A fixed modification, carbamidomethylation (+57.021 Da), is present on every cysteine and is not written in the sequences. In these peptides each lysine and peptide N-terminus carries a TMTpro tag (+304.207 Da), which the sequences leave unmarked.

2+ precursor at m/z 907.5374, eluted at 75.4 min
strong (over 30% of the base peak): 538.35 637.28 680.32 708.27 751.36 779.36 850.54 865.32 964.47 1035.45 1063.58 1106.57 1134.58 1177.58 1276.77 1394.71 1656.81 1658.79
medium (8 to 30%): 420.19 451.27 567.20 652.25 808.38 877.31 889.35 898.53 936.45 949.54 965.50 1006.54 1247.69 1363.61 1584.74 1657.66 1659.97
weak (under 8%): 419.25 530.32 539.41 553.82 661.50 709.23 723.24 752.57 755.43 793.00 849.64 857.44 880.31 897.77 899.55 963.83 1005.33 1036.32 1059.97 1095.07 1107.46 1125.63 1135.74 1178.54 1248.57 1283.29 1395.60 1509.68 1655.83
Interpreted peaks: 420.19 b1 | 451.27 y1 | 538.35 y2 | 539.41 y2 iso1 | 567.20 b2 | 637.28 y3 | 652.25 a3 | 680.32 b3 | 708.27 y4 | 709.23 y4 iso1 | 723.24 a4 | 751.36 b4 | 779.36 y5 | 808.38 b5 | 850.54 y6 | 865.32 b6 | 898.53 p-H2O 2+ | 936.45 a7 | 949.54 y7 | 964.47 b7 | 965.50 b7 iso1 | 1006.54 y8 | 1035.45 b8 | 1036.32 b8 iso1 | 1063.58 y9 | 1106.57 b9 | 1107.46 b9 iso1 | 1134.58 y10 | 1135.74 y10 iso1 | 1177.58 b10 | 1178.54 b10 iso1 | 1247.69 y11 | 1248.57 y11 iso1 | 1276.77 b11 | 1363.61 b12 | 1394.71 y12 | 1395.60 y12 iso1
Best hit: DFLAGGVAAAVSK
Posterior probability: 99%
Modified residues: only the fixed ones; Bonds covered: 12 of 12; Protein: ADP/ATP translocase 1 (SLC25A4, P12235); Taxon: Homo sapiens; Observed mass: 1813.060 Da

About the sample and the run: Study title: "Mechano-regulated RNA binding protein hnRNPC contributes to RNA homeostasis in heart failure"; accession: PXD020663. organism=Homo sapiens. Digestion: trypsin. Fragmentation by CID; spectra measured on Orbitrap Fusion Lumos. Low-resolution MS/MS; allow 0.5 m/z on fragment masses.